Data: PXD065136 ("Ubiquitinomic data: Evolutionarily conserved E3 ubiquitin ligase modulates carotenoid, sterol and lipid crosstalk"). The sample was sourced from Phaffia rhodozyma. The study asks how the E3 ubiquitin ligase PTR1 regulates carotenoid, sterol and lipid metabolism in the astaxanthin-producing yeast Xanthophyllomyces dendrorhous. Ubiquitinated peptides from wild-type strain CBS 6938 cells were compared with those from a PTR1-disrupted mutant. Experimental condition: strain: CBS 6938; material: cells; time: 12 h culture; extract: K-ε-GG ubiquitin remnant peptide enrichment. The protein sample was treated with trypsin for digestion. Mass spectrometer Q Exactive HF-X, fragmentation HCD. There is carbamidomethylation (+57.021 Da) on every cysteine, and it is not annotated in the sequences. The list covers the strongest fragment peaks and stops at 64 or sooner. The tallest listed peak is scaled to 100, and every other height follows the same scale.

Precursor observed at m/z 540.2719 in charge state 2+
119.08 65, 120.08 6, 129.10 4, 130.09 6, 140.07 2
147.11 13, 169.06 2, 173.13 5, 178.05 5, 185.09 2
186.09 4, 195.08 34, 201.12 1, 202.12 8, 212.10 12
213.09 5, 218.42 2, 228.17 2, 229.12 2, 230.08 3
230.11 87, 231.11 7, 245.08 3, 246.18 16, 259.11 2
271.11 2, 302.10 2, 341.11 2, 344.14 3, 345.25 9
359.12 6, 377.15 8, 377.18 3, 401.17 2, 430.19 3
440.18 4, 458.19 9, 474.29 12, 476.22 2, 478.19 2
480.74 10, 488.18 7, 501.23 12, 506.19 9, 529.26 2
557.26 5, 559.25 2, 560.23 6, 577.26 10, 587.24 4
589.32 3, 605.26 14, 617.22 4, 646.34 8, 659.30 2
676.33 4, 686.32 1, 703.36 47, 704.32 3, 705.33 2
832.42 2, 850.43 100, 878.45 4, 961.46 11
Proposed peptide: TQFGGDEVVK, high
Chemical formula: C47H74N12O17; Precursor error: -0.2 ppm; Intensity explained: 62%; Bonds covered: 8 of 9; Protein match: Malate dehydrogenase (A0A0F7STL3); Neutral mass: 1078.529 Da; Residues the ladder does not order: T1-Q2
Fragment assignments:
147.11,y1
246.18,y2
345.25,y3
474.29,y4
589.32,y5
646.34,y6
703.36,y7
850.43,y8
230.11,b2
377.18,b3
129.10,y1-H2O
130.09,y1-NH3
228.17,y2-H2O
832.42,y8-H2O
961.46,y9-NH3
480.74,y9-H2O^2
212.10,b2-H2O
213.09,b2-NH3
202.12,a2
201.12,internal-EV-CO
229.12,internal-EV
230.08,internal-GGD
245.08,internal-DE
302.10,internal-GDE
344.14,internal-DEV
359.12,internal-GGDE
377.15,internal-FGGD
401.17,internal-GDEV
120.08,imm F